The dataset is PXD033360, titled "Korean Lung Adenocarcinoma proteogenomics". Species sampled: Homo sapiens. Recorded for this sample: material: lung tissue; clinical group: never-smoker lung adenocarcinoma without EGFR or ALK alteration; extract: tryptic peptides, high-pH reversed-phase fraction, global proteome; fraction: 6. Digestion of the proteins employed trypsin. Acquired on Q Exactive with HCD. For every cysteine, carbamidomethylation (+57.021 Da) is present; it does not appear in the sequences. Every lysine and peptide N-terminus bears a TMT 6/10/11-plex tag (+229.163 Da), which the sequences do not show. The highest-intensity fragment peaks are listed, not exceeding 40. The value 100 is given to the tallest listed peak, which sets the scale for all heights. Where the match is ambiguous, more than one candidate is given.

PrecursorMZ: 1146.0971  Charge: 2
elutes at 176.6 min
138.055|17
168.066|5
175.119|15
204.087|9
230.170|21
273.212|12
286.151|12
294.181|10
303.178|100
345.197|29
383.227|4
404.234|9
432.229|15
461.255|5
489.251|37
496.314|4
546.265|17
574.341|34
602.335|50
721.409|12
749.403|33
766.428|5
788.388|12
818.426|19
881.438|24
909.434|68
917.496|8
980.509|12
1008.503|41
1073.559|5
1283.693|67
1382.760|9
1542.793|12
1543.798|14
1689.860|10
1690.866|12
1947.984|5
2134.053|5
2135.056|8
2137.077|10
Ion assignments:
175.12 y1 +R
303.18 y2 +Q
546.27 y4 +QD
788.39 y6 +LE
1073.56 y9 +TAL
1283.69 y11 +PL
1382.76 y12 +V
1542.79 y13 +C
1689.86 y14 +F
345.20 b1 +D
432.23 b2 +S
489.25 b3 +G
602.34 b4 +L
749.40 b5 +F
909.43 b6 +C
1008.50 b7 +V
286.15 y2-NH3
404.23 a2
461.26 a3
574.34 a4
721.41 a5
881.44 a6
980.51 a7
383.23 internal-PLTA
496.31 internal-PLTAL
230.17 cleaved tag
1543.80 y13 isotope
1690.87 y14 isotope
Matches:
#1 DSGLFCVPLTALLEQDQR (confidence 99%)
Mods: only the fixed ones
Elemental formula: C97[13C]4H164N25[15N]O32S
Error: -1.5 ppm
Intensity explained: 86%
Taxon: Homo sapiens
Observed mass: 2290.180 Da
Stretches of unproven order: P8-L9, T10-L12, L13-E14, Q15-D16